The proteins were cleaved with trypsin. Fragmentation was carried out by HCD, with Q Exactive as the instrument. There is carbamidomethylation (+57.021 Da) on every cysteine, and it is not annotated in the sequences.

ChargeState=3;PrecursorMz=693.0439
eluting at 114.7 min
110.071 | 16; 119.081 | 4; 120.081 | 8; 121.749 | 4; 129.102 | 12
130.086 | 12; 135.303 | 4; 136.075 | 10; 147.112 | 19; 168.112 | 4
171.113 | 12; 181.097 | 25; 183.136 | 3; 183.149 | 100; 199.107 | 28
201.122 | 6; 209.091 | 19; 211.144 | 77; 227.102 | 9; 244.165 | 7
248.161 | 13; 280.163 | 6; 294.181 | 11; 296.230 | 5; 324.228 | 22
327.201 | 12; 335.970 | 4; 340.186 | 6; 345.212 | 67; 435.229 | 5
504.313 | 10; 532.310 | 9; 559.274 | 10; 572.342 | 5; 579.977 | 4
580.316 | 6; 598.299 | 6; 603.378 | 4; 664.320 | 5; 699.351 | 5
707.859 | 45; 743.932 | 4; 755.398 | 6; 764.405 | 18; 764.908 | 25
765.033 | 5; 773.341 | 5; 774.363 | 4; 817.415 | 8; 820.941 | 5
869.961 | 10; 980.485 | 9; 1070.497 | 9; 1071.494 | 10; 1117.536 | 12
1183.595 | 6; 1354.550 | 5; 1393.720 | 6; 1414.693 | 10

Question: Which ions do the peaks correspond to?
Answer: 147.112 is y1 +K | 248.161 is y2 +T | 345.212 is y3 +P | 572.342 is y6 +GGI | 817.415 is y8 +NM | 980.485 is y9 +Y | 1117.536 is y10 +H | 559.274 is y10^2 | 707.859 is y13^2 +PTV | 764.405 is y14^2 +L | 820.941 is y15^2 +I | 227.102 is b2 +EP | 340.186 is b3 +I | 129.102 is y1-18 | 130.086 is y1-17 | 327.201 is y3-18 | 699.351 is y13-17^2 | 755.398 is y14-18^2 | 209.091 is b2-18 | 532.310 is b5-18 | 199.107 is a2 | 171.113 is internal GI | 183.149 is internal PI-28 | 201.122 is internal TV | 211.144 is internal PI | 324.228 is internal IPI | 598.299 is internal PTVHY | 110.071 is H immonium | 136.075 is Y immonium | 764.908 is y14^2 iso1

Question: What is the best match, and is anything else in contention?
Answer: EPIPILPTVHYNMGGIPTK [0.99]